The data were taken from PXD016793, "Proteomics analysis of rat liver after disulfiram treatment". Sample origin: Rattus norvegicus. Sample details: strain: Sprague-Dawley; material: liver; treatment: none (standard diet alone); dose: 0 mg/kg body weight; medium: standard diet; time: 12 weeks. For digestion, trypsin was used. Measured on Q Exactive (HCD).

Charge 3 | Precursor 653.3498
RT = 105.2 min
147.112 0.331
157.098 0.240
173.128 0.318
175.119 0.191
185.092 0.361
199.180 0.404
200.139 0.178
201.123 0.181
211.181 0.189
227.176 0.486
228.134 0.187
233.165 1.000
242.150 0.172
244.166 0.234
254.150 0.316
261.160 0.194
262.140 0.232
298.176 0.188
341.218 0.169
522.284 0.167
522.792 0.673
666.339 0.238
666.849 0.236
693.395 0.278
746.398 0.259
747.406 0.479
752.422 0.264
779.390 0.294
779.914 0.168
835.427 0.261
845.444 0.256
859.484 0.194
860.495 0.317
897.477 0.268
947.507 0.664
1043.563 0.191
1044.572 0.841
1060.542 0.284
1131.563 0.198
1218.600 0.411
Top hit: ASLQNLLSASQAQLRDDK (probable, 90%)
Mass error: +2.4 ppm
Share of listed intensity explained: 27%
Backbone bonds with an ion: 8 of 17
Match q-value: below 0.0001
Protein: Fumarylacetoacetase (Fah, P25093)
Taxon: Rattus norvegicus
Residues whose order the peaks leave open: A1-Q4, N5-L6, S10-Q11, A12-D16
Annotated peaks: 147.112: y1, 262.140: y2, 845.444: y7, 1060.542: y9, 1131.563: y10, 1218.600: y11, 666.339: y12++, 779.914: y14++, 835.427: y15-NH3++, 254.150: b3-H2O, 897.477: b17-H2O++, 244.166: a3, 341.218: int. NLL